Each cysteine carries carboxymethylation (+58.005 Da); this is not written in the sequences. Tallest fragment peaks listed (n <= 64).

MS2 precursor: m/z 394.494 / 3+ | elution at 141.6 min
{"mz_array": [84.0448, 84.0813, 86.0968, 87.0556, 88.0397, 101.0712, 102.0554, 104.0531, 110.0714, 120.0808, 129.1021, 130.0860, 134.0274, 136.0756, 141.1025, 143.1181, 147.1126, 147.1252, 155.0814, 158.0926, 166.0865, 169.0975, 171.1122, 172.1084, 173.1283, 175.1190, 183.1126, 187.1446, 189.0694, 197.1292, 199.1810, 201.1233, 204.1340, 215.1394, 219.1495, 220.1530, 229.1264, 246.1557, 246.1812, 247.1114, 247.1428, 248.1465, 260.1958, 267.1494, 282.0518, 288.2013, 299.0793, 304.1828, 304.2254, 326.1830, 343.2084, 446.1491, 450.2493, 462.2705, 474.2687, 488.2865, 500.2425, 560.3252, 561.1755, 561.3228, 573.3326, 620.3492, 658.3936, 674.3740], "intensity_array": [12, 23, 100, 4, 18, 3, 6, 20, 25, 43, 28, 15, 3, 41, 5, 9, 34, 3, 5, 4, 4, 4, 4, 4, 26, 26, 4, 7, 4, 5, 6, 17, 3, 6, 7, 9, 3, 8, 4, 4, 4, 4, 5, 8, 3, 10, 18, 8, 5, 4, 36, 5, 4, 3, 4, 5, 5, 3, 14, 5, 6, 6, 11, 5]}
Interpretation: CHFDYDPAR
Confidence in the match: 0.99
Mods: only the fixed ones; Chemical formula: C51H68N14O17S; Monoisotopic mass: 1180.4608 Da; Cleavages seen: 6 of 8; Measured neutral mass: 1180.460 Da; Order not fixed by the main ion series: C1-H2, Y5-D6
Ion assignments:
mz,ion
120.08,imm. F
136.08,imm. Y
343.21,y3
175.12,y1
110.07,imm. H
88.04,imm. D
299.08,b2
561.18,b4
246.16,y2
446.15,b3
158.09,y1-NH3
172.11,y3++
326.18,y3-NH3
229.13,y2-NH3
134.03,a1

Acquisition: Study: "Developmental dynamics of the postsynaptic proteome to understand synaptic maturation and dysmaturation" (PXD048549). The study covers Callithrix jacchus and Mus musculus. The sample: health: normal; time: adult; extract: postsynaptic density fraction. Peptides were generated by digestion with trypsin. Mass spectrometer: Q Exactive HF-X. Fragmentation method: HCD.